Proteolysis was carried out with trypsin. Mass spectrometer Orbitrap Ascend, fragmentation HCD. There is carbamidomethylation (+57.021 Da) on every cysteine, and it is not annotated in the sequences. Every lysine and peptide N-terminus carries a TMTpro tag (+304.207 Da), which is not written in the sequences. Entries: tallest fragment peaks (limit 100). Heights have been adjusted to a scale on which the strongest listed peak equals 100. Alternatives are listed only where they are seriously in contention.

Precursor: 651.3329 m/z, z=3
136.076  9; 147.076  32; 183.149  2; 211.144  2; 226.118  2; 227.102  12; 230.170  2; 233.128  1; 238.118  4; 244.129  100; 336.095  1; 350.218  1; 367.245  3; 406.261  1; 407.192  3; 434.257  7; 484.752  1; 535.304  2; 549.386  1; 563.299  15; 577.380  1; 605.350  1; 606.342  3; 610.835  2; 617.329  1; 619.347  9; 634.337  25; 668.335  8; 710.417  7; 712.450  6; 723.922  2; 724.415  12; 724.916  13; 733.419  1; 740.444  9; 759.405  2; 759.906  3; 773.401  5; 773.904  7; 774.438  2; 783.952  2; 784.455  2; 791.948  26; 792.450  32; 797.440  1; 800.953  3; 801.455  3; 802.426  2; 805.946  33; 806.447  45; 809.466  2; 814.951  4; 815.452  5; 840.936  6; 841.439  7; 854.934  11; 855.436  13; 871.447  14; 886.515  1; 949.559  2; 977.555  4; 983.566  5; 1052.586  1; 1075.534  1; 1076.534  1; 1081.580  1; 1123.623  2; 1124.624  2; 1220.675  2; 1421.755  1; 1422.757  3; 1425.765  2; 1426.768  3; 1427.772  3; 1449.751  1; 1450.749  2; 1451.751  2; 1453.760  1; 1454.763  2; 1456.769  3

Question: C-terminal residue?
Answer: Q, glutamine.

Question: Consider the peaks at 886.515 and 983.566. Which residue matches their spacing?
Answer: The observed gap, 97.051, agrees with the residue mass of proline (P), 97.053.

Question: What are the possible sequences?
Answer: EEAPAS[+79.9663]PLRPLYPQ [confident, 99%]

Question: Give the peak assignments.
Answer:
imm(Y)	136.076
y1	147.076
int(PL-CO)	183.149
int(PL)	211.144
y2-H2O	226.118
y2-NH3	227.102
y2	244.129
int(PAS[+79.9663])	336.095
int(PLR)	367.245
a1	406.261
y3	407.192
b1	434.257
a2	535.304
b2	563.299
int(PLRPL)	577.380
a3	606.342
y5	617.329
b9-H3PO4^2	619.347
b3	634.337
b9^2	668.335
b11-H3PO4^2	724.415
b11-H3PO4^2+i	724.916
int(PLRPLY)	740.444
b11^2	773.401
b11^2+i	773.904
b5	802.426
b12-H3PO4^2	805.946
b12-H3PO4^2+i	806.447
b12^2	854.934
b12^2+i	855.436
b6-H3PO4	871.447
y7	886.515
y8	983.566
y9-H3PO4	1052.586
b8-H3PO4	1081.580
y10-H3PO4	1123.623
y10-H3PO4+i	1124.624
y11-H3PO4	1220.675